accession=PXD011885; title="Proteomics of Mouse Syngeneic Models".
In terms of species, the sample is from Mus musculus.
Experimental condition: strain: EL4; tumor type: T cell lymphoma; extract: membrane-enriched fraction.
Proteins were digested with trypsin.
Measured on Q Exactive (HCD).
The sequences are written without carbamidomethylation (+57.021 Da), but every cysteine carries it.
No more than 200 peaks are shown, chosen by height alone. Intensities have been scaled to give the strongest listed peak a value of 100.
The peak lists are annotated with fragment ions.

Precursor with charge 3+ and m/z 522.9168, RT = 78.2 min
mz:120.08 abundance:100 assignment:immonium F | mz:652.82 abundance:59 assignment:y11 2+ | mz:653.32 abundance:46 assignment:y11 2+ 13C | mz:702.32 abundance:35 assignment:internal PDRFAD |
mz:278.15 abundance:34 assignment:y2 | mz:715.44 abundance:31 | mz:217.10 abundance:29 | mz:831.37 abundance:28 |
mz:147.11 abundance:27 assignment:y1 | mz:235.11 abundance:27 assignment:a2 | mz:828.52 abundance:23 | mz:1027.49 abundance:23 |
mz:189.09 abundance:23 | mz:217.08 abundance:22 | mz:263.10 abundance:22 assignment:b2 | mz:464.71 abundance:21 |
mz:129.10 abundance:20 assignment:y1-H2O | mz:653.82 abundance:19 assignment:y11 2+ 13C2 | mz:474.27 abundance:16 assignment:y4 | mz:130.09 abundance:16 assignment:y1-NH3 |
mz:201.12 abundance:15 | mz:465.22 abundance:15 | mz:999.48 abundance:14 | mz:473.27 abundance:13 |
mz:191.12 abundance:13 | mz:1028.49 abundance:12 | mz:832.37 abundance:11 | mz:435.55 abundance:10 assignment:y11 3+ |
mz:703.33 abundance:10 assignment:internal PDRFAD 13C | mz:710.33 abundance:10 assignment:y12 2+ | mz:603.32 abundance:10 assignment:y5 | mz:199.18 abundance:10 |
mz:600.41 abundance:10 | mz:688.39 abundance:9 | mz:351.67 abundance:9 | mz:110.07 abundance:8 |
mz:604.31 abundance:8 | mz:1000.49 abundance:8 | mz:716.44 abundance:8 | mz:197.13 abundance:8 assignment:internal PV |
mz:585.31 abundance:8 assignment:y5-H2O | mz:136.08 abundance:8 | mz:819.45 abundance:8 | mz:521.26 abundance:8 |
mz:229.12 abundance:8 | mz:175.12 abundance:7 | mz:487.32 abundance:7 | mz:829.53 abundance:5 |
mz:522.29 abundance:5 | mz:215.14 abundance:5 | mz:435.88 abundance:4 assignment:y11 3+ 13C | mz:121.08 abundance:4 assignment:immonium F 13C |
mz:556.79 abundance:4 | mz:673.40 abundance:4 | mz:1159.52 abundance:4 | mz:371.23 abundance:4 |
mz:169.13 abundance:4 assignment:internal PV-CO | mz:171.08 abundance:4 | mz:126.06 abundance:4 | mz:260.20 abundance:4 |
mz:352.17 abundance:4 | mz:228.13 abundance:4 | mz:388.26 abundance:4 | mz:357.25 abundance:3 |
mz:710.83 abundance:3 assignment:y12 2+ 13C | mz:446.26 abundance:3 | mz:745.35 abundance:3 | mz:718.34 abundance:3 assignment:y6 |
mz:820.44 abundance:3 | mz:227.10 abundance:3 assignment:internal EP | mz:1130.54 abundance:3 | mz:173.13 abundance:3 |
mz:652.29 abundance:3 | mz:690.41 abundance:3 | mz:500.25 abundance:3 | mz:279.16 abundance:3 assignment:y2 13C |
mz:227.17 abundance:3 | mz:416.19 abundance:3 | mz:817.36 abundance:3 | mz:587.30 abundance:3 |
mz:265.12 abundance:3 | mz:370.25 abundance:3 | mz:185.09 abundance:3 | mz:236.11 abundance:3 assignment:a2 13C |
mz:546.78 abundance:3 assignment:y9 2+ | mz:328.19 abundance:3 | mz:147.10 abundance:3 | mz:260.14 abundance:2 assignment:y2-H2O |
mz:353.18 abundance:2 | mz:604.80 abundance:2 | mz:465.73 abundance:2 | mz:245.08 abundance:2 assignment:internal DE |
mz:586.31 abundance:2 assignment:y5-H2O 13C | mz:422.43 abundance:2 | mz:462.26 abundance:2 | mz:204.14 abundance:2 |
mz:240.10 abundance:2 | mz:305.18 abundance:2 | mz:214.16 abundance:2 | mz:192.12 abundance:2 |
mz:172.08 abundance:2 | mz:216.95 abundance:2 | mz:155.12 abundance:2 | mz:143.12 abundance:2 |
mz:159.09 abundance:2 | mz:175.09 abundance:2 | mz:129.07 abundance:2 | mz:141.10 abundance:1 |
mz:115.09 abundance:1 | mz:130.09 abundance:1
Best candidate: FDPDRFADEPVMK (0.99)
PTMs: none; Precursor mass error: +6.5 ppm; Intensity explained: 48%; Bonds covered: 8 of 12; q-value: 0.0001; Observed mass: 1565.729 Da